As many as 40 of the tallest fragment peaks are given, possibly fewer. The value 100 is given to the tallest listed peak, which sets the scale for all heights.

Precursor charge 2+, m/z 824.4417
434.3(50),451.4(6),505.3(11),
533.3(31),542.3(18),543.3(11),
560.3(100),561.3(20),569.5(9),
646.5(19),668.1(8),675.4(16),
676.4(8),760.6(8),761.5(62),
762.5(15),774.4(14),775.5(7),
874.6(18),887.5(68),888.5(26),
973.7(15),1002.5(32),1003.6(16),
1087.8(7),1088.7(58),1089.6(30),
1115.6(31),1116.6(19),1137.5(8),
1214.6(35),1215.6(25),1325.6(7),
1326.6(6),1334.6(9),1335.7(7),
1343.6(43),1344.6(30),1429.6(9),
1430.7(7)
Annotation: y4 (560.3) | y7 (887.5) | b4 (761.5) | b7 (1088.7) | b1 (434.3) | y10 (1214.6) | y8 (1002.5) | y9 (1115.6) | b2 (533.3) | b7+i (1089.6) | y7+i (888.5) | y10+i (1215.6) | y4+i (561.3) | y9+i (1116.6) | b3 (646.5) | y4-H2O (542.3) | b5 (874.6) | y5 (675.4) | y8+i (1003.6) | b4+i (762.5) | b6 (973.7) | y6 (774.4) | a2 (505.3) | y5+i (676.4) | y6+i (775.5)
Candidates, best first:
- [iTRAQ8plex]-EVLDLVDQC[Carbamidomethyl]PR (high)
Chemical formula: C63[13C]7H118N19[15N]O23S
Error: +5.1 ppm
Bond coverage: 7 of 10
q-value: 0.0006
Protein: UMP-CMP kinase 2, mitochondrial (Cmpk2, D3ZC63)
Observed mass: 1646.869 Da

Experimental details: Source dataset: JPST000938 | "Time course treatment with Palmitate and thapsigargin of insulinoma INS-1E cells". organism=Rattus rattus. Experimental condition: material: INS-1E insulinoma cells; strain: INS-1E. Enzyme used for proteolysis: trypsin. Note that the data were acquired on LTQ Orbitrap Velos with CID fragmentation. The fragment scans are low resolution (about ±0.5 m/z).